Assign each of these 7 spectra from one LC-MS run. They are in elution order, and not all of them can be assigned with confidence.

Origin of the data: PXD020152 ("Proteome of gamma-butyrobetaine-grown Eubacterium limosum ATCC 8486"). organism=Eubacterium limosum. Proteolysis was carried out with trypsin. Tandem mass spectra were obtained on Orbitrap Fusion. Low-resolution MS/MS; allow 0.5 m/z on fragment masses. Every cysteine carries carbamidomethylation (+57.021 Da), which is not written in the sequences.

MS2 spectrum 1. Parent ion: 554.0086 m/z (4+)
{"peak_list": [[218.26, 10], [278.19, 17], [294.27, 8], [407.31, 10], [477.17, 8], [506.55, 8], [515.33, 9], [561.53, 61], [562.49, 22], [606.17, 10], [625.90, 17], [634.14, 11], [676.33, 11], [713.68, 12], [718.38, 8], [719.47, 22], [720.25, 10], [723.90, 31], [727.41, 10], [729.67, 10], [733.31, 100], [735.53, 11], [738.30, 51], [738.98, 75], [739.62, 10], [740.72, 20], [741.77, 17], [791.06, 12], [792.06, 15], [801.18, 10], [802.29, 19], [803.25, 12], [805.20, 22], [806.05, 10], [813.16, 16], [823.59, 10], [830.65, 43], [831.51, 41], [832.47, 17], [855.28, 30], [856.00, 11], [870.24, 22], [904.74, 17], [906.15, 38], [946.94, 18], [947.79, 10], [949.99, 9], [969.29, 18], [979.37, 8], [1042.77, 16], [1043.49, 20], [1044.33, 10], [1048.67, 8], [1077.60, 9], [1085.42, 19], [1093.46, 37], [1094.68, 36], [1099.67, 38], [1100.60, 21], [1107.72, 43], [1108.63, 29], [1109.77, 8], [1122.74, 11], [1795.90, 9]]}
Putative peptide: none found

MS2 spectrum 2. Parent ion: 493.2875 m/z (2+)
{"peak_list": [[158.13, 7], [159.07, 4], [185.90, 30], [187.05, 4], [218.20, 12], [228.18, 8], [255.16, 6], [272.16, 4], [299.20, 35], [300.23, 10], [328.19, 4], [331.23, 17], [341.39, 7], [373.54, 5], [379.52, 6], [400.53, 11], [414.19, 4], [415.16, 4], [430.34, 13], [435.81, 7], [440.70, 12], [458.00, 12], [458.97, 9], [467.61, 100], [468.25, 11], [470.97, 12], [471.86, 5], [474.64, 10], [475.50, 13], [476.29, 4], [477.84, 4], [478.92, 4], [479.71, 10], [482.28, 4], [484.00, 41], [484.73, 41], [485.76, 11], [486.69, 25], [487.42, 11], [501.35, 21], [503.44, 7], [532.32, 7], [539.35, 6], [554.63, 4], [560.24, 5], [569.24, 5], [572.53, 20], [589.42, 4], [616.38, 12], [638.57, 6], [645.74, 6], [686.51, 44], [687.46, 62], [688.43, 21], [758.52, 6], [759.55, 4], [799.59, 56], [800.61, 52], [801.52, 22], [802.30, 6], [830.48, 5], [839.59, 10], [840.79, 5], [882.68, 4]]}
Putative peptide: ANIAVLEGAK
How sure: tentative
Other candidates: QVQEALVAK (speculative)
Interpreted peaks under the best match:
- 687.46: y7
- 484.00: precursor-H2O²⁺
- 299.20: b3
- 688.43: y7 13C
- 218.20: y2
- 616.38: y6
- 458.00: y9²⁺
- 839.59: b9
- 158.13: a2

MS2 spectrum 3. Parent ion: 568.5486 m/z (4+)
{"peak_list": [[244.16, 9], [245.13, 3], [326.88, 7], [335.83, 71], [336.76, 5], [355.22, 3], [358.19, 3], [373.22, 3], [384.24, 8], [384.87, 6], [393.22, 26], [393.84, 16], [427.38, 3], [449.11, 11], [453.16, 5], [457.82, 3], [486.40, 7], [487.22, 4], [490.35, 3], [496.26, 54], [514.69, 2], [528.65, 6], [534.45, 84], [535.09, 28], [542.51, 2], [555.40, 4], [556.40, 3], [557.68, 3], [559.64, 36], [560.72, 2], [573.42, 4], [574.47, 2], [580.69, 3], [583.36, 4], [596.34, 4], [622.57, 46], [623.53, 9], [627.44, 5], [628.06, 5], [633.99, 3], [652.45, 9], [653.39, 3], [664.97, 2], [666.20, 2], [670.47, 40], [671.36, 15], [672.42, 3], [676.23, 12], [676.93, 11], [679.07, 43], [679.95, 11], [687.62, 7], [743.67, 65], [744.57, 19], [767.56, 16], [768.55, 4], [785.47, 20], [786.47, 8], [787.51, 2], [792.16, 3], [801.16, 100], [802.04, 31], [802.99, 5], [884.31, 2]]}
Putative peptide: unassigned

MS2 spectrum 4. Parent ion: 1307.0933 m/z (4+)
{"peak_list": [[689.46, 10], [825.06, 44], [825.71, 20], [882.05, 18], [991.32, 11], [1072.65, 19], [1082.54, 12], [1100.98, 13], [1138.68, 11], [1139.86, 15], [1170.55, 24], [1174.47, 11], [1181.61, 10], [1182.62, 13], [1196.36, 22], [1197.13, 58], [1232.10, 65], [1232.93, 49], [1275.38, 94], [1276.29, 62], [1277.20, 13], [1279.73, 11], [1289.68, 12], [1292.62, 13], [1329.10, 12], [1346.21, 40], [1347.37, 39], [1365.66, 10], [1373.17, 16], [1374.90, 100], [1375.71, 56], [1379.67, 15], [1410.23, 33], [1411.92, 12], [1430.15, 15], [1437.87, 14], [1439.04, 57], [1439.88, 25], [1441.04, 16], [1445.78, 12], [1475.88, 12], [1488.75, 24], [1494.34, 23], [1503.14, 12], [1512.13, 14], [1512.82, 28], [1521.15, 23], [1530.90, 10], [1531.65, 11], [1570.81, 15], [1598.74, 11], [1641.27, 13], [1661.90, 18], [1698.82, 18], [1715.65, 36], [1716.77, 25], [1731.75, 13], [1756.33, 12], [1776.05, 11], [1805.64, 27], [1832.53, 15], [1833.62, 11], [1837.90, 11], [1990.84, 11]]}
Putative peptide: unknown

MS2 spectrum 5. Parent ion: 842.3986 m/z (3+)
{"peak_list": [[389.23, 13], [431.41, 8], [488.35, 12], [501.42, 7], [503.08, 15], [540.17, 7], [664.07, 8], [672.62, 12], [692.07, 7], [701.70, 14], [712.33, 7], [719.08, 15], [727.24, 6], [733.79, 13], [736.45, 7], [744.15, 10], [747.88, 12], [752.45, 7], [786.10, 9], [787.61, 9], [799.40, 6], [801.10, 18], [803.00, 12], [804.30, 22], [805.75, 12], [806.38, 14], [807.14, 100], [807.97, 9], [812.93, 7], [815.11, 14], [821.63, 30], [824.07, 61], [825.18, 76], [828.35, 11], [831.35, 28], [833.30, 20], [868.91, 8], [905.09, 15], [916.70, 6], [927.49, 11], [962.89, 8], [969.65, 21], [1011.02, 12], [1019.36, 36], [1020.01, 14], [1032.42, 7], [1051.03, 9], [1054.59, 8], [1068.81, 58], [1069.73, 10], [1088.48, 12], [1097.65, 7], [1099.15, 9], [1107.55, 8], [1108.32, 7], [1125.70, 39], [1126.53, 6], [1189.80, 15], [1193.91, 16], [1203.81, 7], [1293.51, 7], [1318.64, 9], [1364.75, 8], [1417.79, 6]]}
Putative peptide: none found

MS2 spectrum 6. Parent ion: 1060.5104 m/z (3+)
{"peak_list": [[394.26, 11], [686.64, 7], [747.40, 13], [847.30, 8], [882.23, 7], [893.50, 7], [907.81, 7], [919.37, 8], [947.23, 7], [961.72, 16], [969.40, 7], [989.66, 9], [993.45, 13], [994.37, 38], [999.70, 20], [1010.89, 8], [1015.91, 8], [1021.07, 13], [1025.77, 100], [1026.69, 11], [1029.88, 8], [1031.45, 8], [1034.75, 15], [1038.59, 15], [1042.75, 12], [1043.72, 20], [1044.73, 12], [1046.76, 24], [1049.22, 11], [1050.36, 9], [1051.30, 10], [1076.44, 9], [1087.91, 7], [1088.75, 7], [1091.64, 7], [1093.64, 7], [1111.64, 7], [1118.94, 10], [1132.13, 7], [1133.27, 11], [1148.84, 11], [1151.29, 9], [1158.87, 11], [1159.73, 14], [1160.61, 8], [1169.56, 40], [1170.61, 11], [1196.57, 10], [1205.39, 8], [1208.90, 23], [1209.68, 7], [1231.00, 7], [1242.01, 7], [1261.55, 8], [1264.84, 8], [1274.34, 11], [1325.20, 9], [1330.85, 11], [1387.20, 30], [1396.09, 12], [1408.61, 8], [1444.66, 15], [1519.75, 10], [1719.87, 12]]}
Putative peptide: unknown

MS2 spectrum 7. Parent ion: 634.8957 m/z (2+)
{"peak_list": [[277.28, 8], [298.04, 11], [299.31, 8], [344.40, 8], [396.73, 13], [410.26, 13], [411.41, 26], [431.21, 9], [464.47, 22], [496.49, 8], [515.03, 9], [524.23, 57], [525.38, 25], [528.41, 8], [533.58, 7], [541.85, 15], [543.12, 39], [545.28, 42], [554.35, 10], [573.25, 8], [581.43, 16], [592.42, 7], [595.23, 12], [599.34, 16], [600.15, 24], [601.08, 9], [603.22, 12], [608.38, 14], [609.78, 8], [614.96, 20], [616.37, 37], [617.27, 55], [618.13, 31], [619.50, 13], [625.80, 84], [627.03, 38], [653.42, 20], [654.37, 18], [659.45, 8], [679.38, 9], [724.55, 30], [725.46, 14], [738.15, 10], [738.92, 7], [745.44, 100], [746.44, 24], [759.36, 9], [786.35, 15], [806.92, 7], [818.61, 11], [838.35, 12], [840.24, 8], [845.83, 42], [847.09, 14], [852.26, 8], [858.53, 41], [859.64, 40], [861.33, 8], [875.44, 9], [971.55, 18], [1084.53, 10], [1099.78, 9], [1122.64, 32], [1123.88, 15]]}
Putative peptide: unidentified